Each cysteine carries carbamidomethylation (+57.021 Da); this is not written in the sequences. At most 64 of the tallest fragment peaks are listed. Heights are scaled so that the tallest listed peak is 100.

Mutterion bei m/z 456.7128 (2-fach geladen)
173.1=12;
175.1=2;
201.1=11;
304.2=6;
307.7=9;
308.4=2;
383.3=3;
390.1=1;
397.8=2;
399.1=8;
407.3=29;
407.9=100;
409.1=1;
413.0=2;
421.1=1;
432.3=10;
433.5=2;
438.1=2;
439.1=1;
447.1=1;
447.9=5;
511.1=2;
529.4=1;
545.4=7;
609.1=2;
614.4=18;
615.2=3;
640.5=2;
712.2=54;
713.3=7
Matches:
1) SLS(ph)LQER | 98%
Elemental formula: C34H62N11O16P; Monoisotopic mass: 911.4114 Da; Matched intensity: 81%; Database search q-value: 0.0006; Observed mass: 911.411 Da; Stretches of unproven order: S1-L2, E6-R7
Annotation:
407.9,precursor-H3PO4++
712.2,y(5)
614.4,y(5)-H3PO4
173.1,a(2)
201.1,b(2)
432.3,y(3)
307.7,y(5)-H3PO4++
545.4,y(4)
713.3,y(5) isotope
304.2,y(2)
447.9,precursor-H2O++
383.3,b(4)-H3PO4
615.2,y(5)-H3PO4 isotope
640.5,b(6)-H3PO4

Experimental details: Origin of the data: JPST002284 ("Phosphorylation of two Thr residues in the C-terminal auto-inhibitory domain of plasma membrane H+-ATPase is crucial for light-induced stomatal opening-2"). The analysed material came from Arabidopsis thaliana. Conditions of this sample: material: guard cell protoplasts; extract: phosphopeptide enrichment (HAMMOC titania). Digestion: trypsin. Instrument for these spectra: LTQ Orbitrap. Fragment tolerance: 0.5 m/z.